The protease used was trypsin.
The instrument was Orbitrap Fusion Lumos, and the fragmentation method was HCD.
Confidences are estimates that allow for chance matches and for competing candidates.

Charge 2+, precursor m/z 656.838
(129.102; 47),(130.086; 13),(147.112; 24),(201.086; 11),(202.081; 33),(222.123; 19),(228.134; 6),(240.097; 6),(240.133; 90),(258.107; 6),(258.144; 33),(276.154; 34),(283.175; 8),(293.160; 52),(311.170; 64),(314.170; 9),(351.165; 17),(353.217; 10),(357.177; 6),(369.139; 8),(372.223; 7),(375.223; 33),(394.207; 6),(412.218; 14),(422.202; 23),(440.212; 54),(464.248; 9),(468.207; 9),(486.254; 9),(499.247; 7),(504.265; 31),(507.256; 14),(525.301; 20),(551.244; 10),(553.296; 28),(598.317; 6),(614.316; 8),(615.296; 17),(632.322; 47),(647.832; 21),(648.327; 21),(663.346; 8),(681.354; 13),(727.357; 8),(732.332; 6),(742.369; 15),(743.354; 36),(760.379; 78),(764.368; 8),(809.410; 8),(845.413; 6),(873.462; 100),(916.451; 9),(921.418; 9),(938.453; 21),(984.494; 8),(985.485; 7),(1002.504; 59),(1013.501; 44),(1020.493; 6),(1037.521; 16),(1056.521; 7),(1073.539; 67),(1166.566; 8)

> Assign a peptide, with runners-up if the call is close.
(pyro)-QKAELQQEVEK
Conf.: 99%
Alternatives: none close

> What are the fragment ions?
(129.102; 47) y1-H2O,(130.086; 13) y1-NH3,(147.112; 24) y1,(201.086; 11) int. AE,(202.081; 33) n/a,(222.123; 19) b2-H2O,(228.134; 6) n/a,(240.097; 6) int. QE-H2O,(240.133; 90) b2,(258.107; 6) int. QE,(258.144; 33) y2-H2O,(276.154; 34) y2,(283.175; 8) a3,(293.160; 52) b3-H2O,(311.170; 64) b3,(314.170; 9) int. AEL,(351.165; 17) n/a,(353.217; 10) n/a,(357.177; 6) int. QEV,(369.139; 8) n/a,(372.223; 7) n/a,(375.223; 33) y3,(394.207; 6) n/a,(412.218; 14) a4,(422.202; 23) b4-H2O,(440.212; 54) b4,(464.248; 9) n/a,(468.207; 9) n/a,(486.254; 9) y4-H2O,(499.247; 7) int. ELQQ,(504.265; 31) y4,(507.256; 14) n/a,(525.301; 20) a5,(551.244; 10) n/a,(553.296; 28) b5,(598.317; 6) n/a,(614.316; 8) y5-H2O,(615.296; 17) y5-NH3,(632.322; 47) y5,(647.832; 21) precursor-H2O^2,(648.327; 21) precursor-NH3^2,(663.346; 8) b6-H2O,(681.354; 13) b6,(727.357; 8) n/a,(732.332; 6) n/a,(742.369; 15) y6-H2O,(743.354; 36) y6-NH3,(760.379; 78) y6,(764.368; 8) n/a,(809.410; 8) b7,(845.413; 6) n/a,(873.462; 100) y7,(916.451; 9) n/a,(921.418; 9) n/a,(938.453; 21) b8,(984.494; 8) y8-H2O,(985.485; 7) y8-NH3,(1002.504; 59) y8,(1013.501; 44) n/a,(1020.493; 6) b9-NH3,(1037.521; 16) b9,(1056.521; 7) y9-NH3,(1073.539; 67) y9,(1166.566; 8) b10